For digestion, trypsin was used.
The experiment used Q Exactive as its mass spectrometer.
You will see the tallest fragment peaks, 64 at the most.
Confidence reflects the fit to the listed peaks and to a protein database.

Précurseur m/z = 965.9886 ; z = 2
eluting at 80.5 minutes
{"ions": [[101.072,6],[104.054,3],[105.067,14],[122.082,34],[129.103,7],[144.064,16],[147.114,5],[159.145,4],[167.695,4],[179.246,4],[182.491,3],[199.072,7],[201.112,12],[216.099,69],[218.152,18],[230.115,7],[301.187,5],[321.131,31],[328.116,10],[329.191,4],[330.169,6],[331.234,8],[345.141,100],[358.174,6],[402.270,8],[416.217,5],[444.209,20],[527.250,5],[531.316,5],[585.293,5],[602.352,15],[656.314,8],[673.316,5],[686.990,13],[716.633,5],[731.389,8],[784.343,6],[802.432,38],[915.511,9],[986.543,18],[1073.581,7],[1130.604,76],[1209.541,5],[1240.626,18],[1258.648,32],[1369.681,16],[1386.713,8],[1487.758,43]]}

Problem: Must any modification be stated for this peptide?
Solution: No.

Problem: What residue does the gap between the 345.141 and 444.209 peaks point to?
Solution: A difference of 99.068 is observed; it matches valine (V), residue mass 99.068.

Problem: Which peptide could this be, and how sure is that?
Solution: {"SQEVTQQGSAIAEAEAIAK": "99%"}

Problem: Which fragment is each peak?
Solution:
147.114  y1
218.152  y2
331.234  y3
402.270  y4
531.316  y5
602.352  y6
731.389  y7
802.432  y8
915.511  y9
986.543  y10
1073.581  y11
1130.604  y12
1258.648  y13
1386.713  y14
1487.758  y15
216.099  b2
345.141  b3
444.209  b4
673.316  b6
129.103  y1-H2O
1369.681  y14-NH3
199.072  b2-NH3
328.116  b3-NH3
527.250  b5-H2O
784.343  b7-NH3
416.217  a4
230.115  int(TQ)
358.174  int(TQQ)
101.072  immonium Q